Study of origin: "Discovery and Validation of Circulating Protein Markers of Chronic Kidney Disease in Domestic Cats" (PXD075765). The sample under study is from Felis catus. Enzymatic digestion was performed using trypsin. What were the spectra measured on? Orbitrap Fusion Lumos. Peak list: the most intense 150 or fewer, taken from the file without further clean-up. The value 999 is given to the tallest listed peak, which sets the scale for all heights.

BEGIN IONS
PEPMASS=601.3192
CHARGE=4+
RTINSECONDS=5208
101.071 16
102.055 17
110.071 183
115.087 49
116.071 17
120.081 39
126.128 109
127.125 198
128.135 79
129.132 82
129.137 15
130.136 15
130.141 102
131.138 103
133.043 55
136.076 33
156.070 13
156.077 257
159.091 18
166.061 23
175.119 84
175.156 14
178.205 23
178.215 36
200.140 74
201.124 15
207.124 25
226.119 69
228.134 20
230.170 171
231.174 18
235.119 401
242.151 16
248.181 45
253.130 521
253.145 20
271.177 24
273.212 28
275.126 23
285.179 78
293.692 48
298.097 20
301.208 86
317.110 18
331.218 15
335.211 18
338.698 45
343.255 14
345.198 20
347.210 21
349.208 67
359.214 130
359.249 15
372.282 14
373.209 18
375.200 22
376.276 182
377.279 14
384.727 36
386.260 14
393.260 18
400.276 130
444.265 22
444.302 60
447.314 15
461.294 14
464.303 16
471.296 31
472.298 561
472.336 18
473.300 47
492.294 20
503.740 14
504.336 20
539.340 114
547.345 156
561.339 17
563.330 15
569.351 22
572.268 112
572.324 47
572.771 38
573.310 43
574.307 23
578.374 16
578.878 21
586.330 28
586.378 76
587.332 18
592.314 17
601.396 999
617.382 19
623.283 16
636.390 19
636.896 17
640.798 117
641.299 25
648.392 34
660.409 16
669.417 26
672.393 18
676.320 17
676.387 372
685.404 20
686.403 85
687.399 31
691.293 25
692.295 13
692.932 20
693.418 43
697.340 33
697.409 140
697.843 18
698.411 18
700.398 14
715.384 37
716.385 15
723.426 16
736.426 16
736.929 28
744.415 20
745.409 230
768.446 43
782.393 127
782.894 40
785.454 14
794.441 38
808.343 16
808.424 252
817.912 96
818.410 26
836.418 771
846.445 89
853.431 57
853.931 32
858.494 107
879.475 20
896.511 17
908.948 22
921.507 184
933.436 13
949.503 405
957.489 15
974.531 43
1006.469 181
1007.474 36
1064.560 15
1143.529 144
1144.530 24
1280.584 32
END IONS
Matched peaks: [(376.28, "y1"), (539.34, "y2"), (686.40, "y3"), (846.45, "y4"), (1006.47, "y5"), (503.74, "y5++"), (1143.53, "y6"), (572.27, "y6++"), (1280.58, "y7"), (640.80, "y7++"), (697.34, "y8++"), (782.39, "y10++"), (817.91, "y11++"), (853.43, "y12++"), (359.21, "b1"), (472.30, "b2"), (569.35, "b3"), (697.41, "b4"), (768.45, "b5"), (896.51, "b7"), (359.25, "y1-NH3"), (908.95, "y13-NH3++"), (879.48, "b7-NH3"), (331.22, "a1"), (444.30, "a2"), (669.42, "a4"), (242.15, "internal AGL"), (101.07, "Imm-Q"), (102.06, "Imm-E"), (110.07, "Imm-H"), (120.08, "Imm-F"), (133.04, "Imm-C(cam)"), (136.08, "Imm-Y"), (230.17, "whole tag"), (126.13, "tag reporter"), (127.13, "tag reporter"), (128.14, "tag reporter"), (129.13, "tag reporter"), (129.14, "tag reporter"), (130.14, "tag reporter"), (130.14, "tag reporter"), (131.14, "tag reporter"), (231.17, "whole tag M+1"), (377.28, "y1 M+1"), (473.30, "b2 M+1"), (572.77, "y6++ M+1"), (641.30, "y7++ M+1"), (697.84, "y8++ M+1"), (698.41, "b4 M+1"), (782.89, "y10++ M+1"), (818.41, "y11++ M+1"), (853.93, "y12++ M+1"), (1007.47, "y5 M+1"), (1144.53, "y6 M+1")]
Candidate: (+229.16)-ELPQAAGLLHHC(+57.02)C(+57.02)FYK(+229.16), 99%
Molecular formula: C103[13C]8H170N26[15N]2O27S2
Theoretical neutral mass: 2401.2441 Da
Mass error: +1.5 ppm
Matched intensity: 36%
Bond coverage: 15 of 15
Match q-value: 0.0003
Protein match: Amine oxidase (AOC3, A0ABI7X855)
Location: 187-202
Residues whose order the peaks leave open: none